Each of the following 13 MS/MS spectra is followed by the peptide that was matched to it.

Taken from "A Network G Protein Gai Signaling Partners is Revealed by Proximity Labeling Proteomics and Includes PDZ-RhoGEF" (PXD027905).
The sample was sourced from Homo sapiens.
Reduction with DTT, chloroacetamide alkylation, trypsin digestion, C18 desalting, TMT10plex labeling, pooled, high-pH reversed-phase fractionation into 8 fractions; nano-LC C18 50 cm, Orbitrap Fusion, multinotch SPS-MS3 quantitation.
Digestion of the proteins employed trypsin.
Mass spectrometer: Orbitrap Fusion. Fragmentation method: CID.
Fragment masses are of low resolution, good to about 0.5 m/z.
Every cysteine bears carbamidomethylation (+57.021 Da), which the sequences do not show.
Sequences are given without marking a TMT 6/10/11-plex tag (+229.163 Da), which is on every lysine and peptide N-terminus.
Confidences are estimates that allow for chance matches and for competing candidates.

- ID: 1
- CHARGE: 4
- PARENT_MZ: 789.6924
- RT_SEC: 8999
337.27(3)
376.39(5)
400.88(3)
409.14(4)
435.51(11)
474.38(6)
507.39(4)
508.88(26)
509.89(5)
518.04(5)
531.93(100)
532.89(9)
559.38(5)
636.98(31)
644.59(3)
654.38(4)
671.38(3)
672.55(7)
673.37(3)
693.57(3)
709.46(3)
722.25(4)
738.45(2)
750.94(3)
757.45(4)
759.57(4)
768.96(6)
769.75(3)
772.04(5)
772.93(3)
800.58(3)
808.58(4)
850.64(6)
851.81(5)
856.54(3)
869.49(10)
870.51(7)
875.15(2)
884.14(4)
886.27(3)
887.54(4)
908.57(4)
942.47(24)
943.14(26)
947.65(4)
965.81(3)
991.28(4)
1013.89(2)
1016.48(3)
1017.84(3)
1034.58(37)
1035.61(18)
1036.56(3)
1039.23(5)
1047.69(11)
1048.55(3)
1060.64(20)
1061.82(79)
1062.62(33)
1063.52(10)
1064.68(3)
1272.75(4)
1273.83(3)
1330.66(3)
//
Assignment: SEIIQSFPPLDSLNLPLPPVDFMK [0.99]
Chemical formula: C142[13C]8H237N29[15N]2O40S
Bonds covered: 11 of 23
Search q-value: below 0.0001
Labelled peaks: 376.39 [y1 +K] | 507.39 [y2 +M] | 654.38 [y3 +F] | 1062.62 [y7] | 531.93 [y7^2] | 1272.75 [y9 +PL] | 636.98 [y9^2] | 1061.82 [y17^2] | 559.38 [b3 +SEI] | 672.55 [b4 +I] | 800.58 [b5 +Q] | 887.54 [b6 +S] | 1034.58 [b7 +F] | 942.47 [b15^2] | 991.28 [b16^2 +P] | 1047.69 [b17^2 +L] | 947.65 [y6-H2O] | 869.49 [b6-H2O] | 673.37 [b4 13C] | 1035.61 [b7 13C] | 1063.52 [y7 13C] | 1273.83 [y9 13C]

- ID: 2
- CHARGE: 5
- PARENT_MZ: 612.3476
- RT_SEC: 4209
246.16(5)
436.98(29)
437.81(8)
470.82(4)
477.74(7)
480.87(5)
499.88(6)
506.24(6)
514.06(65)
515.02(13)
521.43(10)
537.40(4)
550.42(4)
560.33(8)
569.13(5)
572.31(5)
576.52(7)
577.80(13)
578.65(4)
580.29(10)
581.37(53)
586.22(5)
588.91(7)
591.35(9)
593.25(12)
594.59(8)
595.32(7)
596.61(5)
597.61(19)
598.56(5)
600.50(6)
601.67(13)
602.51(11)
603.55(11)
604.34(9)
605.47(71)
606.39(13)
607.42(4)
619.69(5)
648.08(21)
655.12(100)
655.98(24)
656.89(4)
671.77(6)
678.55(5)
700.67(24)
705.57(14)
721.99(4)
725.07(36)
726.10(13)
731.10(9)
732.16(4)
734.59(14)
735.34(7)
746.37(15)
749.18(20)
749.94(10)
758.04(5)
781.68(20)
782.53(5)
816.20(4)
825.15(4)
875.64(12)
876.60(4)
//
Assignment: MPGGPKPGGGPGLSTPGGHPKPPHR [0.99]
Chemical formula: C128[13C]12H224N37[15N]3O34S
Bonds covered: 9 of 24
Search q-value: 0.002
Labelled peaks: 506.24 [y4] | 577.80 [y8^2] | 655.12 [y10^2 +PG] | 705.57 [y11^2 +T] | 749.18 [y12^2 +S] | 572.31 [b4] | 514.06 [b6^2 +PK] | 648.08 [b10^2] | 725.07 [b12^2 +PG] | 781.68 [b13^2 +L] | 875.64 [b15^2 +ST]

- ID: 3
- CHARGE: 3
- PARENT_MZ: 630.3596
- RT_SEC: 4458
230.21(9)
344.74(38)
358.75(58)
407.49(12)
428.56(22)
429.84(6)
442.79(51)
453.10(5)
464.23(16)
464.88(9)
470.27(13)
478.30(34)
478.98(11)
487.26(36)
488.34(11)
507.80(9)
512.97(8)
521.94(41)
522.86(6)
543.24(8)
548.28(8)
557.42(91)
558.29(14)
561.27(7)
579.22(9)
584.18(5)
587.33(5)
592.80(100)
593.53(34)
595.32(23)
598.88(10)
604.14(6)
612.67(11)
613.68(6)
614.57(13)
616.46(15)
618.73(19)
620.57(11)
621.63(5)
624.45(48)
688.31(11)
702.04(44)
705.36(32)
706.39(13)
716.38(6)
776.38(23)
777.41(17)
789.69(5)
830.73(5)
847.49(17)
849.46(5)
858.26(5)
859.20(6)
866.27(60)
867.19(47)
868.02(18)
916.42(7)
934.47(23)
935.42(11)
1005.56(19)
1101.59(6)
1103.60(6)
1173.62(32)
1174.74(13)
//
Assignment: KEPAASAAAFPSQR [0.99]
Chemical formula: C78[13C]8H139N21[15N]2O24
Bonds covered: 9 of 13
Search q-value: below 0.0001
Labelled peaks: 487.26 [y4] | 705.36 [y6 +AF] | 776.38 [y7 +A] | 847.49 [y8 +A] | 934.47 [y9 +S] | 1005.56 [y10 +A] | 1173.62 [y12 +PA] | 716.38 [b2 +KE] | 358.75 [b2^2] | 407.49 [b3^2 +P] | 442.79 [b4^2 +A] | 478.30 [b5^2 +A] | 521.94 [b6^2 +S] | 557.42 [b7^2 +A] | 592.80 [b8^2 +A] | 702.04 [b10^2 +AF] | 858.26 [b13^2 +PSQ] | 470.27 [y4-NH3] | 688.31 [y6-NH3] | 916.42 [y9-H2O] | 548.28 [b7-H2O^2] | 624.45 [precursor-H2O^3] | 488.34 [y4 13C] | 706.39 [y6 13C] | 935.42 [y9 13C] | 1174.74 [y12 13C]

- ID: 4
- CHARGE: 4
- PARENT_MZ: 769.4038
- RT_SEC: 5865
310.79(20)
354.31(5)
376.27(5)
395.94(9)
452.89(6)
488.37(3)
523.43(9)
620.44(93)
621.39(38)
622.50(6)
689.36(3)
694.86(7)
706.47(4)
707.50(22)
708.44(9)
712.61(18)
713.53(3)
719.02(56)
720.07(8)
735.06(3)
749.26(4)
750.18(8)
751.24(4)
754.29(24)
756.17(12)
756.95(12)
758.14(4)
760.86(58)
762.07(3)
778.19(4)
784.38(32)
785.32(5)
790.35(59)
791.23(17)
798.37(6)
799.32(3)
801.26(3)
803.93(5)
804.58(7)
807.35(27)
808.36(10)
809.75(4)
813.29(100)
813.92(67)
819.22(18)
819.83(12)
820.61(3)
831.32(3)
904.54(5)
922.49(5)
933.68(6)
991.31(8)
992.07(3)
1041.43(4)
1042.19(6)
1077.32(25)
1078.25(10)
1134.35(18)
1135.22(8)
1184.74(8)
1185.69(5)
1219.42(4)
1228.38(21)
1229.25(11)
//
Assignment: SISGTSTSEKPNSMDTANTSPFK [0.99]
Chemical formula: C122[13C]12H219N30[15N]3O46S
Bonds covered: 9 of 22
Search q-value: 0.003
Labelled peaks: 376.27 [y1 +K] | 523.43 [y2 +F] | 620.44 [y3 +P] | 310.79 [y3^2] | 707.50 [y4 +S] | 354.31 [y4^2] | 922.49 [y6 +NT] | 819.83 [y13^2] | 719.02 [b10^2] | 933.68 [b14^2] | 991.31 [b15^2 +D] | 1077.32 [b17^2 +TA] | 1134.35 [b18^2 +N] | 1184.74 [b19^2 +T] | 1228.38 [b20^2 +S] | 904.54 [y6-H2O] | 621.39 [y3 13C] | 708.44 [y4 13C]

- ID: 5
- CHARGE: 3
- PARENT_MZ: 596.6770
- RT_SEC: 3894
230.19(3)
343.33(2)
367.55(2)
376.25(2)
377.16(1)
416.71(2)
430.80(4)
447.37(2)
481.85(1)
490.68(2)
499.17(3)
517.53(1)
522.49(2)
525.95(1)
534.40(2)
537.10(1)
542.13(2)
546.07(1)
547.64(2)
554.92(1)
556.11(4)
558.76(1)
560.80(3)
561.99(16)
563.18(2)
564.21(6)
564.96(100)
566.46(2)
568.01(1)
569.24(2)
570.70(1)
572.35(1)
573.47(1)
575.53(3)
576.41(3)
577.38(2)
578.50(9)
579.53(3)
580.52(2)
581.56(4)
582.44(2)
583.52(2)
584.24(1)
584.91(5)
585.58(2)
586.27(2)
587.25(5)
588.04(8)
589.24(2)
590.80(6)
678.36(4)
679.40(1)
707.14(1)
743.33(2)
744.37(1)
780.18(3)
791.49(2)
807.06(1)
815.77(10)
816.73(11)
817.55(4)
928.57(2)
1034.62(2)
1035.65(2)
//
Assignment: FTRPEHLGSSAK [0.90]
Chemical formula: C74[13C]8H132N20[15N]2O22
Bonds covered: 4 of 11
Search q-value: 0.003
Labelled peaks: 376.25 [y1 +K] | 534.40 [y3 +SA] | 678.36 [y5 +GS] | 430.80 [b5^2] | 556.11 [b7^2 +HL] | 590.80 [precursor-H2O^3] | 679.40 [y5 13C]

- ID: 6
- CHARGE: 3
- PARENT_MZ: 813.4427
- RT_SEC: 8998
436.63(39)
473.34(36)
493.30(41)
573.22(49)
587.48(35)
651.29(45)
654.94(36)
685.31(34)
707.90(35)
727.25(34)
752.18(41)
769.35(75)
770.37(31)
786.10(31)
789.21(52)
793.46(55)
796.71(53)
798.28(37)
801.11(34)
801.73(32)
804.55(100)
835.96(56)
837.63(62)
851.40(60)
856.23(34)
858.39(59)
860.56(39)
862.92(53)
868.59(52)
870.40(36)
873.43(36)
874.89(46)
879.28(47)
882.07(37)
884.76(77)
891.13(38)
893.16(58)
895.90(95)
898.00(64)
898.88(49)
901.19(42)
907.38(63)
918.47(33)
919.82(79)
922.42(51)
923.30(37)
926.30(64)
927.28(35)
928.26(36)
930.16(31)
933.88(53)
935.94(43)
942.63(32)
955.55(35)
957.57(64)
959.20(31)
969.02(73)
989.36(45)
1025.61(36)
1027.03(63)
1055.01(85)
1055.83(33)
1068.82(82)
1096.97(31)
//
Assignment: IVLDVGCGSGILSFFAAQAGAR [0.90]
Chemical formula: C106[13C]4H177N28[15N]O31S
Bonds covered: 7 of 21
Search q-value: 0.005
Labelled peaks: 573.22 [y6] | 1025.61 [y10] | 654.94 [y13^2 +GIL] | 942.63 [y19^2] | 898.00 [b15^2] | 969.02 [b17^2 +AA] | 1068.82 [b19^2 +QA]

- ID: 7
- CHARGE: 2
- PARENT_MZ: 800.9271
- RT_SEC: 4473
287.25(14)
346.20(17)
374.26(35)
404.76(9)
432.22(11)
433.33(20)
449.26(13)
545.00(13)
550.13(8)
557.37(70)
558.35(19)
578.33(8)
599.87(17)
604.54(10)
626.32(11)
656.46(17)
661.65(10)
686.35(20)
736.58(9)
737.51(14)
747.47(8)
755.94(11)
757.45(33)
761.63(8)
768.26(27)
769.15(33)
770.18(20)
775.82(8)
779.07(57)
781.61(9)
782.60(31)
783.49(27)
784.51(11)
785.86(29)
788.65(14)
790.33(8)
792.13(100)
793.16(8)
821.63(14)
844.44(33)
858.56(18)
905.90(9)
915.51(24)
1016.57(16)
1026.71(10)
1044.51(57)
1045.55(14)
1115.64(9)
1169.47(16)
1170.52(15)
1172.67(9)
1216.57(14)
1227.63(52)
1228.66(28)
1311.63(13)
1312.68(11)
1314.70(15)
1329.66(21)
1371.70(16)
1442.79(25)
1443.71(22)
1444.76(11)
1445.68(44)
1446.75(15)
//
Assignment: GSPNTASAEATLPR [0.99]
Chemical formula: C64[13C]4H114N19[15N]O24
Bonds covered: 8 of 13
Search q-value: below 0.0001
Labelled peaks: 557.37 [y5] | 844.44 [y8 +SAE] | 1016.57 [y10 +TA] | 1227.63 [y12 +PN] | 1314.70 [y13 +S] | 287.25 [b1 +G] | 374.26 [b2 +S] | 1044.51 [b9] | 1115.64 [b10 +A] | 1216.57 [b11 +T] | 1329.66 [b12 +L] | 1311.63 [b12-H2O] | 346.20 [a2] | 686.35 [y6 or b5] | 757.45 [y7 or b6] | 915.51 [y9 or b8] | 792.13 [precursor-H2O^2] | 558.35 [y5 13C] | 1045.55 [b9 13C] | 1228.66 [y12 13C]

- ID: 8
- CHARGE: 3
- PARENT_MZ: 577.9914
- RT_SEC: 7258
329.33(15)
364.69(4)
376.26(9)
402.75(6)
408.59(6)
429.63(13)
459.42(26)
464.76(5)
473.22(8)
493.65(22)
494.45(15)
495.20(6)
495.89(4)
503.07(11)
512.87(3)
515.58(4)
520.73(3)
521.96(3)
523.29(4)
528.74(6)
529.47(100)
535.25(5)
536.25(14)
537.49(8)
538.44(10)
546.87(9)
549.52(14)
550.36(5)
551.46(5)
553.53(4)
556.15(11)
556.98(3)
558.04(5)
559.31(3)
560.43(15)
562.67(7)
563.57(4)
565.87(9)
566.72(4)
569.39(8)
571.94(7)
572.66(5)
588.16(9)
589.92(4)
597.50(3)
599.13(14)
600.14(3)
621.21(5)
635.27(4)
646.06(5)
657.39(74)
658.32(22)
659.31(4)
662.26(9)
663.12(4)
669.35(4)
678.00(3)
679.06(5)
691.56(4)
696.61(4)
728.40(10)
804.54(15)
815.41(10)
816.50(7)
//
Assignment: LSTCLLSAPSGIQR [0.99]
Chemical formula: C71[13C]4H131N20[15N]O23S
Bonds covered: 6 of 13
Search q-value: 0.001
Labelled peaks: 473.22 [y4] | 560.43 [y5 +S] | 657.39 [y6 +P] | 329.33 [y6^2] | 728.40 [y7 +A] | 815.41 [y8 +S] | 804.54 [b5] | 503.07 [b7^2 +LS] | 538.44 [b8^2 +A] | 529.47 [b8-H2O^2] | 658.32 [y6 13C] | 816.50 [y8 13C]

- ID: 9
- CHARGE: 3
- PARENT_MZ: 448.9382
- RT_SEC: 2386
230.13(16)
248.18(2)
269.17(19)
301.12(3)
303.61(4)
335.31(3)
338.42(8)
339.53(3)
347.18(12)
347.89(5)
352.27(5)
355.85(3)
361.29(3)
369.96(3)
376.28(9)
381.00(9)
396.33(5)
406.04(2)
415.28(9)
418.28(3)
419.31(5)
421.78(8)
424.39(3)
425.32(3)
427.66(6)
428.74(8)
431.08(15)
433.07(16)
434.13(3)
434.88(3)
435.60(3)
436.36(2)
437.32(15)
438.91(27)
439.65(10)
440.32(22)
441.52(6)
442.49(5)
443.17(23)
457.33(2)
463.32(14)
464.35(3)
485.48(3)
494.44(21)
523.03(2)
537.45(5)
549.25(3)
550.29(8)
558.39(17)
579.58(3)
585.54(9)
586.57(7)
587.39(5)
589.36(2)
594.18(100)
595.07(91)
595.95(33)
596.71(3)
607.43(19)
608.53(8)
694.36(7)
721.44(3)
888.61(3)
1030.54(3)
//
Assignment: ARPPSGSSK [0.99]
Chemical formula: C52[13C]8H103N15[15N]2O17
Bonds covered: 8 of 8
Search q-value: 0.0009
Labelled peaks: 376.28 [y1 +K] | 463.32 [y2 +S] | 550.29 [y3 +S] | 607.43 [y4 +G] | 694.36 [y5 +S] | 347.89 [y5^2] | 396.33 [y6^2 +P] | 888.61 [y7 +P] | 523.03 [y8^2 +R] | 301.12 [b1 +A] | 457.33 [b2 +R] | 369.96 [b5^2 +PPS] | 485.48 [b8^2 +GSS] | 440.32 [b2-NH3] | 443.17 [precursor-H2O^3] | 441.52 [b2-NH3 13C] | 464.35 [y2 13C] | 608.53 [y4 13C]

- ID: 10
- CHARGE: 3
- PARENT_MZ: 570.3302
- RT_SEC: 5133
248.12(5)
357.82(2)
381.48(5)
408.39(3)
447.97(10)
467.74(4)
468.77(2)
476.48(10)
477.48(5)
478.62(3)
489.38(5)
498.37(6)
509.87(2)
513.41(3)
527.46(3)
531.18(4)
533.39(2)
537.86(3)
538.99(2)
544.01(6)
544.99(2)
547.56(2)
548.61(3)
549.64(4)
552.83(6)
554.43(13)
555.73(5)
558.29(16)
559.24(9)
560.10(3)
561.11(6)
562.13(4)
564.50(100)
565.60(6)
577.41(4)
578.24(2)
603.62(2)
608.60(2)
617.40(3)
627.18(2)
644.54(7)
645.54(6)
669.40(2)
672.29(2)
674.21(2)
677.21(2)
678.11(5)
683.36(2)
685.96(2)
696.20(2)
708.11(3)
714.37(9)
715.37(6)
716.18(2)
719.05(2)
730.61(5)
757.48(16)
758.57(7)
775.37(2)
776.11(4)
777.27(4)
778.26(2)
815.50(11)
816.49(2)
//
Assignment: AVMLLHTHTITSR [0.98]
Chemical formula: C72[13C]4H130N21[15N]O20S
Bonds covered: 6 of 12
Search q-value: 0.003
Labelled peaks: 476.48 [y4] | 577.41 [y5 +T] | 714.37 [y6 +H] | 815.50 [y7 +T] | 644.54 [b4] | 757.48 [b5 +L] | 447.97 [b6^2 +H] | 558.29 [b8-H2O^2 or b8-NH3^2] | 564.50 [precursor-H2O^3] | 758.57 [b5 13C] | 816.49 [y7 13C]

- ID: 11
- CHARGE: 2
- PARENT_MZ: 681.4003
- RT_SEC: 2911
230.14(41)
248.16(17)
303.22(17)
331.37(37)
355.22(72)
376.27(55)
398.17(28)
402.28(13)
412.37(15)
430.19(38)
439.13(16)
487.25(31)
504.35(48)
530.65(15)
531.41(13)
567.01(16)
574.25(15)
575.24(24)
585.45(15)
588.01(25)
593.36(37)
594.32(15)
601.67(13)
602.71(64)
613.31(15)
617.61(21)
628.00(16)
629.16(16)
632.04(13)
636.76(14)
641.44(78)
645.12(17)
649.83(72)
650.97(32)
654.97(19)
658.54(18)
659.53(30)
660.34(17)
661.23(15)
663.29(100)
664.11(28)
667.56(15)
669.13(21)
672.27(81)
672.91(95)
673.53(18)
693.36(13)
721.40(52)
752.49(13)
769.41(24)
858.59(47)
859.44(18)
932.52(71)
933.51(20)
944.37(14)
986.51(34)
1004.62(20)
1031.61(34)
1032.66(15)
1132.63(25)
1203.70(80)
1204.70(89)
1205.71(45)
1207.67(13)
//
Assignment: TVYQHQK [0.99]
Chemical formula: C56[13C]8H102N14[15N]2O16
Bonds covered: 6 of 6
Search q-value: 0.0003
Labelled peaks: 376.27 [y1 +K] | 504.35 [y2 +Q] | 641.44 [y3 +H] | 769.41 [y4 +Q] | 932.52 [y5 +Y] | 1031.61 [y6 +V] | 331.37 [b1 +T] | 430.19 [b2 +V] | 593.36 [b3 +Y] | 721.40 [b4 +Q] | 858.59 [b5 +H] | 986.51 [b6 +Q] | 412.37 [b2-H2O] | 303.22 [a1] | 402.28 [a2] | 672.27 [precursor-H2O^2] | 594.32 [b3 13C] | 859.44 [b5 13C] | 933.51 [y5 13C] | 1032.66 [y6 13C]

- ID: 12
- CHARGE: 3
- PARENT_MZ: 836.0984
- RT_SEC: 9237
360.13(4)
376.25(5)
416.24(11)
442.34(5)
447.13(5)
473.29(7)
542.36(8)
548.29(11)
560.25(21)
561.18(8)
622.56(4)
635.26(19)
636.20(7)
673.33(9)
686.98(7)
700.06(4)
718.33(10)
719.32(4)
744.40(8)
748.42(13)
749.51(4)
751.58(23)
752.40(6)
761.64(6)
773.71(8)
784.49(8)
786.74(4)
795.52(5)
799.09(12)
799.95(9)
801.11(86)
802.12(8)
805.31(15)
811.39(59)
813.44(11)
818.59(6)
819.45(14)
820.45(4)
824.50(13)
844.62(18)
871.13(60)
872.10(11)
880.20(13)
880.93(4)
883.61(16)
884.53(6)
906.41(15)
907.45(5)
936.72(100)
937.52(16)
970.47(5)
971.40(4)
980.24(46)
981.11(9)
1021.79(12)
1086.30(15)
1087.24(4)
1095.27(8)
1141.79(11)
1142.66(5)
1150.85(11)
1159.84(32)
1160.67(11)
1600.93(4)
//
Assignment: SVPSAIVSCLEEVSALSTEELG [0.90]
Chemical formula: C104[13C]4H181N24[15N]O40S
Bonds covered: 14 of 21
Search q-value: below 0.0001
Labelled peaks: 447.13 [y4] | 548.29 [y5 +T] | 635.26 [y6 +S] | 748.42 [y7 +L] | 819.45 [y8 +A] | 906.41 [y9 +S] | 416.24 [b2 +SV] | 784.49 [b6] | 883.61 [b7 +V] | 970.47 [b8 +S] | 686.98 [b11^2 +CLE] | 751.58 [b12^2 +E] | 1600.93 [b13 +V] | 801.11 [b13^2] | 844.62 [b14^2 +S] | 880.20 [b15^2 +A] | 936.72 [b16^2 +L] | 980.24 [b17^2 +S] | 1095.27 [b19^2 +TE] | 1159.84 [b20^2 +E] | 871.13 [b15-H2O^2] | 1021.79 [b18-H2O^2] | 1086.30 [b19-H2O^2] | 1150.85 [b20-H2O^2] | 636.20 [y6 13C] | 749.51 [y7 13C] | 820.45 [y8 13C] | 884.53 [b7 13C] | 907.45 [y9 13C]

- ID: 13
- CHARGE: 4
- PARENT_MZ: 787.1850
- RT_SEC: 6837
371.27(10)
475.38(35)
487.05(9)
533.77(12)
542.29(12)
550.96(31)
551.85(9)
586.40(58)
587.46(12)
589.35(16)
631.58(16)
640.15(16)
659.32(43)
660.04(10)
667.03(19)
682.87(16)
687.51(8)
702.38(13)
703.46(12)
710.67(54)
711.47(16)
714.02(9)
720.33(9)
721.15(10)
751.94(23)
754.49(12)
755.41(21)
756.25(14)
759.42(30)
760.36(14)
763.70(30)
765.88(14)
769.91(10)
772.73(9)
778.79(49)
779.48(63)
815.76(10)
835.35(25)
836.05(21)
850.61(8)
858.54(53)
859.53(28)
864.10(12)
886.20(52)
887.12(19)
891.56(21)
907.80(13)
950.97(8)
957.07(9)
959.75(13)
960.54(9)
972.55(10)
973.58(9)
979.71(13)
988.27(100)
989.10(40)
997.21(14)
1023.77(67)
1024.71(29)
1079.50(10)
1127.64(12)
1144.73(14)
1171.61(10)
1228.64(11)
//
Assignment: GSTNLGVNQAGFTLHSAIYAARPDVK [0.99]
Chemical formula: C134[13C]8H227N37[15N]2O41
Bonds covered: 14 of 25
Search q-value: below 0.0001
Labelled peaks: 475.38 [y2 +VK] | 687.51 [y4 +PD] | 631.58 [y9^2] | 667.03 [y10^2 +A] | 710.67 [y11^2 +S] | 886.20 [y14^2 +TLH] | 959.75 [y15^2 +F] | 988.27 [y16^2 +G] | 659.32 [y16^3] | 1023.77 [y17^2 +A] | 1144.73 [y19^2 +NQ] | 589.35 [b4] | 702.38 [b5 +L] | 759.42 [b6 +G] | 858.54 [b7 +V] | 972.55 [b8 +N] | 550.96 [b9^2 +Q] | 1171.61 [b10 +A] | 586.40 [b10^2] | 1228.64 [b11 +G] | 864.10 [b15^2] | 907.80 [b16^2 +S] | 760.36 [b6 13C] | 859.53 [b7 13C]